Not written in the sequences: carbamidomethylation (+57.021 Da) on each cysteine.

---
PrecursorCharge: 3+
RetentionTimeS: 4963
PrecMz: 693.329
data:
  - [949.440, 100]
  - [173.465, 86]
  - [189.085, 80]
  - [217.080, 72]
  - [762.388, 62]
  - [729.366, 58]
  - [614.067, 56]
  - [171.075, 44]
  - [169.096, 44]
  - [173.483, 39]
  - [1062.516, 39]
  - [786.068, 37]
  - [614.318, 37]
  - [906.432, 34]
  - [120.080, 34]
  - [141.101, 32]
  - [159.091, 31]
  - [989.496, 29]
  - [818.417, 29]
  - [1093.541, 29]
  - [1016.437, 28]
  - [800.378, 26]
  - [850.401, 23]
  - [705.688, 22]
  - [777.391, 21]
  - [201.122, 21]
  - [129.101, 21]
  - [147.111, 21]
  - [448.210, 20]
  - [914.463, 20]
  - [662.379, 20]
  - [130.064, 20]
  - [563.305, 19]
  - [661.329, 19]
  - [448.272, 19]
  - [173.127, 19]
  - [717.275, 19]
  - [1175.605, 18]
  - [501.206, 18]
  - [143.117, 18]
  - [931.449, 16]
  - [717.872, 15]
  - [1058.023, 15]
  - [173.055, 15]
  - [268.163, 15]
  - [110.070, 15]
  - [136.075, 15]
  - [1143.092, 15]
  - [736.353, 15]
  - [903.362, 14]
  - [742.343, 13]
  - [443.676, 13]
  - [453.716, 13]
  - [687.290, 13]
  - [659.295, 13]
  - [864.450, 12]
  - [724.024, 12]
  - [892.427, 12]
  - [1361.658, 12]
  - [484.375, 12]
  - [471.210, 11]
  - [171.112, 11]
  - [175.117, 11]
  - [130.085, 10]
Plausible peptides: {"TDTDFHWLIGDDVDTTVK": 0.99}
PTMs: none; Bond coverage: 11 of 17; Protein match: Deoxyribonuclease (ROHU_015971, A0A498NLQ4); Organism: Labeo rohita; Precursor neutral mass: 2076.965 Da; Residues the ladder does not order: T1-D2, T3-H6, T15-V17
Identified fragments: 110.07 immonium H; 120.08 immonium F; 129.10 y1-H2O+; 130.09 y1-NH3+; 147.11 y1+; 159.09 immonium W; 189.09 a2+; 217.08 b2+; 448.27 y4+; 471.21 internal FHW; 501.21 internal TDFH; 563.31 y5+; 662.38 y6+; 717.28 b6+; 777.39 y7+; 892.43 y8+; 903.36 b7+; 931.45 y16++; 949.44 y9+; 1016.44 b8+; 1062.52 y10+; 1175.61 y11+; 1361.66 y12+

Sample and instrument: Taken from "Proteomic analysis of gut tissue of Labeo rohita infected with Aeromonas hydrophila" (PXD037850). Sampled organism(s): Labeo rohita. Sample conditions: material: intestine tissue; treatment: vehicle (PBS injection); time: 48 hours post infection. Proteolysis was carried out with trypsin. Fragmentation: HCD; instrument: Orbitrap Fusion.